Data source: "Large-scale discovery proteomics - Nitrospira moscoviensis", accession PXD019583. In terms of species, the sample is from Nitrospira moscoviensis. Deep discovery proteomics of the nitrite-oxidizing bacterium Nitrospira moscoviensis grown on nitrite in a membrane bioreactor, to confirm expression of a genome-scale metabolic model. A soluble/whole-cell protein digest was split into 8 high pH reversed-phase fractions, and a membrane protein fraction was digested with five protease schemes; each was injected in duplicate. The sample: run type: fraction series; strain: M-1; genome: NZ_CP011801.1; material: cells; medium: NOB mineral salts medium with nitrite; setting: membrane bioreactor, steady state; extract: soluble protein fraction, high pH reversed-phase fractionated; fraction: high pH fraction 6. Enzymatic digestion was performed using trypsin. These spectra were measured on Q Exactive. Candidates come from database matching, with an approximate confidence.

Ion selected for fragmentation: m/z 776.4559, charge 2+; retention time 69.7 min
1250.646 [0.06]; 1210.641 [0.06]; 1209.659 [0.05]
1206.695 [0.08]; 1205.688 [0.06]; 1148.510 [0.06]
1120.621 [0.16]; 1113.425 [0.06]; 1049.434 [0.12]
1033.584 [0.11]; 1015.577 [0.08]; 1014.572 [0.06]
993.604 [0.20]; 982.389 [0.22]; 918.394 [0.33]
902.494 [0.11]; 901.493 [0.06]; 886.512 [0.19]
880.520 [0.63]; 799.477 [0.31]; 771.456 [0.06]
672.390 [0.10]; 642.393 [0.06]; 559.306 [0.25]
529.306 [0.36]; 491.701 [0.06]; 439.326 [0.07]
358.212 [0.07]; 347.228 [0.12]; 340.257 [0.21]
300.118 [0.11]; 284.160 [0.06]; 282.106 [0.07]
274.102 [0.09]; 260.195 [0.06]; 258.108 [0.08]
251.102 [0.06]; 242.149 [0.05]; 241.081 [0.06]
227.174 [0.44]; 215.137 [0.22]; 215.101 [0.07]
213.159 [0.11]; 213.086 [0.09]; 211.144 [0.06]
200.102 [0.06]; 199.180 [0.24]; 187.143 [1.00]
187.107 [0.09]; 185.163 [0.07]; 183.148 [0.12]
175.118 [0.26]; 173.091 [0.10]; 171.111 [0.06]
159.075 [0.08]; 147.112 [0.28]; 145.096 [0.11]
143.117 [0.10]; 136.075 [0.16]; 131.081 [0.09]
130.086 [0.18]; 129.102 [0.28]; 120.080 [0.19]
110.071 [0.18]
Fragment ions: y1-H2O at 129.10, y1-NH3 at 130.09, y1 at 147.11, y2 at 260.20, y3 at 347.23, y5 at 559.31, y6 at 672.39, b8 at 880.52, b9 at 993.60, b11 at 1205.69, b11 iso1 at 1206.70
Sequence: RILTPLADIPDSLK
Match probability: 90%
Elemental formula: C70H122N18O21
Precursor error: -3.8 ppm
Explained intensity: 23%
Backbone bonds with an ion: 5 of 13
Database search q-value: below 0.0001
Protein's organism: Nitrospira moscoviensis
Measured neutral mass: 1550.897 Da
Order not shown by the fragments: R1-D8, P10-D11